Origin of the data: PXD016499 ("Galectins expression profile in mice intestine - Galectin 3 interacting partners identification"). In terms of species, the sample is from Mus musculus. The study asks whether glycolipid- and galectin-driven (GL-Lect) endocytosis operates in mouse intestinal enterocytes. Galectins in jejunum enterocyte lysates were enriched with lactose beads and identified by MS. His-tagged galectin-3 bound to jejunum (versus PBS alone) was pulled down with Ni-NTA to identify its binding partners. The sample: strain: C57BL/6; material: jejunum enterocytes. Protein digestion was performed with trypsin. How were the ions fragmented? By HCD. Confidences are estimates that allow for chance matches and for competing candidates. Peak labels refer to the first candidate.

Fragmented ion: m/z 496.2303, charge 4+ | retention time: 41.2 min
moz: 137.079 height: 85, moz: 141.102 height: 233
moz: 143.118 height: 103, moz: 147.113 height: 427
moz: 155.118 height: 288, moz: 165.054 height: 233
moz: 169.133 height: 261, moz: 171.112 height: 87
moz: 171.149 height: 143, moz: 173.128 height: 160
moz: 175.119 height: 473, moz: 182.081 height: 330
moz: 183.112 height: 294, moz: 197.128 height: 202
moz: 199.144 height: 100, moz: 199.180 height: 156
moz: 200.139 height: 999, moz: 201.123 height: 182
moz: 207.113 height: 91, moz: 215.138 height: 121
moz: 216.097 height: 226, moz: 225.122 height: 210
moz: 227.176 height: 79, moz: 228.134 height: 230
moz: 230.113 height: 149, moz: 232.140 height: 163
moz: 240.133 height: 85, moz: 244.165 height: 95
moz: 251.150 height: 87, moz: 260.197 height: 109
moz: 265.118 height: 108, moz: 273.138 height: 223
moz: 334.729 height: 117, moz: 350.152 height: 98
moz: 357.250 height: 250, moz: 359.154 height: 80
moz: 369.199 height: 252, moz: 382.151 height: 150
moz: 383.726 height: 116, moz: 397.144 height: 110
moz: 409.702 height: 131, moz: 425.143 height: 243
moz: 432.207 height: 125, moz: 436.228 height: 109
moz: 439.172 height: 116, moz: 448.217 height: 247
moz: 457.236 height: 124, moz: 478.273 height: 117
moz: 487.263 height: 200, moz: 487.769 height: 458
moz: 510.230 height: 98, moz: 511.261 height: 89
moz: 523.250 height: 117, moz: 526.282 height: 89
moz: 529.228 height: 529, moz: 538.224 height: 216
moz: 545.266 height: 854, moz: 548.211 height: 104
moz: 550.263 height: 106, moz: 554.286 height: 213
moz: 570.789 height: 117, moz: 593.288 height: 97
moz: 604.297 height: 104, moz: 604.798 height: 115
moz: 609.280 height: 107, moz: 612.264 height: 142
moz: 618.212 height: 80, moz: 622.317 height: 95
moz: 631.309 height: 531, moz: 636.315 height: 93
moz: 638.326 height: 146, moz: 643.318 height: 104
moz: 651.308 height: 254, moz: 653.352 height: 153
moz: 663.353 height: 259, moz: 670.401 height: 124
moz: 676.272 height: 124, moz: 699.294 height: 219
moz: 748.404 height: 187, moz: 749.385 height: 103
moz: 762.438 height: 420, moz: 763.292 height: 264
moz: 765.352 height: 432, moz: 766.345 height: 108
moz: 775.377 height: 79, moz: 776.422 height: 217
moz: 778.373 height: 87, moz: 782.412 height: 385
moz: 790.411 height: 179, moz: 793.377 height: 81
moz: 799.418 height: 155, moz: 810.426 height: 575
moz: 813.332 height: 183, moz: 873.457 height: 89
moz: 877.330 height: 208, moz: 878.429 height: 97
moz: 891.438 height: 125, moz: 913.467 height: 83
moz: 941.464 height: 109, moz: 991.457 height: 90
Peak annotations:
  175.119 y1 +R
  369.199 y3 +GH
  529.228 y4 +C[Carbamidomethyl]
  265.118 y4++
  676.272 y5 +M[Oxidation]
  763.292 y6 +S
  382.151 y6++
  877.330 y7 +N
  439.172 y7++
  609.280 y10++ +INI
  228.134 b2 +NI
  765.352 b7
  878.429 b8 +I
  612.264 y5-CH4SO
  699.294 y6-CH4SO
  350.152 y6-CH4SO++
  200.139 a2
  425.143 internal DDGH
  478.273 internal HIIN
Proposed sequence: NIDDGHIININSM[Oxidation]C[Carbamidomethyl]GHR
ID confidence: 99%
Other contenders: n/a
PTMs: oxidation on M13 and carbamidomethylation on C14
Explained intensity: 25%
Bonds covered: 9 of 16
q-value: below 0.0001
Residues the ladder does not order: N1-I2, D3-I7, N9-I10, G15-H16